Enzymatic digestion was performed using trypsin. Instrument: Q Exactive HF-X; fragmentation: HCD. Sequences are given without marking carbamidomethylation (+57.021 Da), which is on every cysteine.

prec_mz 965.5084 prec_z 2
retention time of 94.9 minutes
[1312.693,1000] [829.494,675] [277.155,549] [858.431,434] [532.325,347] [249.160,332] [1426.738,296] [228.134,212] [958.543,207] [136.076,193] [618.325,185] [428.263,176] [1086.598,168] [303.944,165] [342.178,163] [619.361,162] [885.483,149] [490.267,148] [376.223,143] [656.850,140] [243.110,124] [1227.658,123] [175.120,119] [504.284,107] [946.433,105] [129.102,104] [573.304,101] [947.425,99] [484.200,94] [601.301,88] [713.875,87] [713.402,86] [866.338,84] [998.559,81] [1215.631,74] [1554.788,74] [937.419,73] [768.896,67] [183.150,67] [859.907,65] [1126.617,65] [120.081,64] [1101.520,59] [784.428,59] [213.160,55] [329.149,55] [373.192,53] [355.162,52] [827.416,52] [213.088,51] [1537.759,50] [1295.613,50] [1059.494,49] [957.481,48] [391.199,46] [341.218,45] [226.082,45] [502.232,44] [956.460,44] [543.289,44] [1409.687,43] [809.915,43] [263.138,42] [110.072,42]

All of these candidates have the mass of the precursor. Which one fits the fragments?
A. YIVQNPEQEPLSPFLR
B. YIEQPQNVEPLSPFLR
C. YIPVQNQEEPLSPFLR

YIVQNPEQEPLSPFLR, choice A. Totals of matched b and y ions: 17 for A, 7 for B and 8 for C.

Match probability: 99%
Fragment matches:
mz,ion
120.081,F immonium
136.076,Y immonium
175.120,y(1)+
213.160,int. IV
228.134,int. VQ
243.110,int. QN
249.160,a(2)+
277.155,b(2)+
341.218,int. IVQ
342.178,int. VQN
355.162,int. PEQ
376.223,b(3)+
504.284,b(4)+
532.325,y(4)+
601.301,b(5)-NH3+
618.325,b(5)+
619.361,y(5)+
656.850,y(11)++
713.875,y(12)++
768.896,y(13)-H2O++
829.494,y(7)+
958.543,y(8)+
1086.598,y(9)+
1101.520,b(9)+
1215.631,y(10)+
1312.693,y(11)+
1426.738,y(12)+
1537.759,y(13)-NH3+
1554.788,y(13)+
Looks chimeric with: ACGDSTLTQITAGLDPVGR (2+, m/z 966.48): y(4)+ 428.263, y(5)+ 543.289, y(8)+ 784.428, y(9)+ 885.483, y(10)+ 998.559, y(11)+ 1126.617